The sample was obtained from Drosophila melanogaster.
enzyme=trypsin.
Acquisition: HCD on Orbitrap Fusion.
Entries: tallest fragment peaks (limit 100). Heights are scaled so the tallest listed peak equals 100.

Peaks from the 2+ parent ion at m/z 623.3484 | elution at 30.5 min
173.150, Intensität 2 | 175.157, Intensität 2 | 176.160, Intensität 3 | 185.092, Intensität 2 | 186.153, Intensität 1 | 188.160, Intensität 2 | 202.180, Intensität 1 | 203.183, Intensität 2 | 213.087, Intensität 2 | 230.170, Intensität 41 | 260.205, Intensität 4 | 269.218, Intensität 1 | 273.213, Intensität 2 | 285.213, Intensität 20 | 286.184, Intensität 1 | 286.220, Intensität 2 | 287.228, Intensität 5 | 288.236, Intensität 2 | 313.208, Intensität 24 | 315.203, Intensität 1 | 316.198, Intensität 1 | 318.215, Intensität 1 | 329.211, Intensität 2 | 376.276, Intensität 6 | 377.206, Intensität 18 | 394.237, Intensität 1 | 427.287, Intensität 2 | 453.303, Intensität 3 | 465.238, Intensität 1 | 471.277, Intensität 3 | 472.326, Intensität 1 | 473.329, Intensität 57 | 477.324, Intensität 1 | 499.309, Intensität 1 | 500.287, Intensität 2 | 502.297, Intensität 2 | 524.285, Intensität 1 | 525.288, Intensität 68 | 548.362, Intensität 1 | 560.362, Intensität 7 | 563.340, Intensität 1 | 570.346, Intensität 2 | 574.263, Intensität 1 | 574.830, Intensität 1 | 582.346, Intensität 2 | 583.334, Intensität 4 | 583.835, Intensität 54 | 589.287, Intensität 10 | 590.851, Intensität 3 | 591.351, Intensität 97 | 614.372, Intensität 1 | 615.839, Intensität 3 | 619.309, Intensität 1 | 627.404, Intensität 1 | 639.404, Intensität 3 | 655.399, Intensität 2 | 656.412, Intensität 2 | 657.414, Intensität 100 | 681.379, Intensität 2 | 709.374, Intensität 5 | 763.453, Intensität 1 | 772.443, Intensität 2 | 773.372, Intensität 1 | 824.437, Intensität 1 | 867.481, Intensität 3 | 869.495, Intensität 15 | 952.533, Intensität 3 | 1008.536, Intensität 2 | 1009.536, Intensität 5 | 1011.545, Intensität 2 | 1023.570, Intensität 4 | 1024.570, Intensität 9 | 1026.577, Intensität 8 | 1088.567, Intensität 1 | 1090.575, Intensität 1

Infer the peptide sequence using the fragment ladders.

For precursor m/z 623.3484 and charge 2+: neutral mass 1244.682 Da.

Stepping through the y ions from the C-terminus, beginning from water plus a proton (19.018):
y1 376.276: +357.258 = K(+229.16)
y2 473.329: +97.053 = P
y3 560.362: +87.033 = S
y4 657.414: +97.052 = P
y5 772.443: +115.029 = D
y6 869.495: +97.052 = P
Whole peptide (MH+) minus the last y ion: 376.19 = M(+15.99) with the terminal +229.16

b ladder from the N-terminus, baseline proton = 1.007:
b1 377.206: +376.199 = M(+15.99) with the terminal +229.16
b3 589.287: +212.081 = maybe D + P; order not shown
b5 773.372: +184.085 = maybe P + S; order not shown
MH+ minus water minus the last b ion: 454.31 = maybe K(+229.16) + P; order not shown

(tmt)-M(ox)PDPSPK(tmt) matches; calculated mass 1244.684 Da.

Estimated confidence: 0.99
Peak annotations: 230.170 (intact tag), 329.211 (y4^2+), 376.276 (y1), 377.206 (b1), 473.329 (y2), 525.288 (b3-64), 560.362 (y3), 589.287 (b3), 591.351 (precursor-64^2+), 639.404 (y4-18), 657.414 (y4), 709.374 (b5-64), 772.443 (y5), 773.372 (b5), 869.495 (y6)